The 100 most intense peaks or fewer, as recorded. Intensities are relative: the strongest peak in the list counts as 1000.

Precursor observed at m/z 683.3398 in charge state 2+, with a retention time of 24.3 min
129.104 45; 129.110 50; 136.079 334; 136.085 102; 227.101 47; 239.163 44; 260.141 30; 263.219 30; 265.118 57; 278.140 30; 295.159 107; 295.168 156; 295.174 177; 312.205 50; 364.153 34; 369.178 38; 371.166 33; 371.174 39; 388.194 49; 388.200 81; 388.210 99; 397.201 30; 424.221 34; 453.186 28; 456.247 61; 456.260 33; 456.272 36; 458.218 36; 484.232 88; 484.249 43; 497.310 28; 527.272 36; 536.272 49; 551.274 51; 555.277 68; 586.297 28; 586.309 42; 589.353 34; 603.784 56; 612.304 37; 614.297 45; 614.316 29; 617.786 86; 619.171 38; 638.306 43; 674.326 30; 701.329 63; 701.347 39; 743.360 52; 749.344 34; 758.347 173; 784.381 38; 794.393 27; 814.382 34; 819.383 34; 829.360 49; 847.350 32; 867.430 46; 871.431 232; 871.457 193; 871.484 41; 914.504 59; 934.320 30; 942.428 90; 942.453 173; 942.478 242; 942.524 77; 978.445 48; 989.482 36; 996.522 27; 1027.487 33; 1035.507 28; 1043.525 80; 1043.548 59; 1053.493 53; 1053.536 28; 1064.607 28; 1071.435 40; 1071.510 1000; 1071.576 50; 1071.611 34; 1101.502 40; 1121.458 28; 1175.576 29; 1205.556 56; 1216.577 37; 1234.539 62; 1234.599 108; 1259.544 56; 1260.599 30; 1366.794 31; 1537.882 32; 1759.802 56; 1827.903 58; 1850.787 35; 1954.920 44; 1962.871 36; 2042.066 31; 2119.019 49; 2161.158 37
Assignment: KMGAPESGLAEYL (0.99)
PTMs: none
Elemental formula: C60H96N14O20S
Share of listed intensity explained: 36%
Observed mass: 1364.665 Da
Labelled peaks: b2 (260.141); y2 (295.168); b8-NH3 2+ (371.166); b4-NH3 (371.174); b4 (388.200); int. PESGLA (555.277); a6 (586.297); b6 (614.297); b12 2+ (617.786); parent-H2O 2+ (674.326); b7 (701.329); b8 (758.347); b9 (871.431); b10 (942.478); b11-H2O (1053.493); b11 (1071.510); b12-H2O (1216.577); b12 (1234.599)

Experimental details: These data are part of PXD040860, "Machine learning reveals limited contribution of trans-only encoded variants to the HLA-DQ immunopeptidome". Biological source: Homo sapiens. HLA-DQ-bound peptides were purified with an HLA-DQ-specific antibody from 16 HLA-homozygous B lymphoblastoid cell lines covering 14 frequent HLA-DQ molecules. The data were used to train and evaluate a peptide presentation predictor and to test whether trans-only HLA-DQ alpha/beta variants contribute to the HLA-DQ immunopeptidome. Each cell line's eluate was fractionated by reversed-phase HPLC, and each fraction was run separately. No protease step here; the peptides were measured undigested. The peptides were measured on TripleTOF 5600.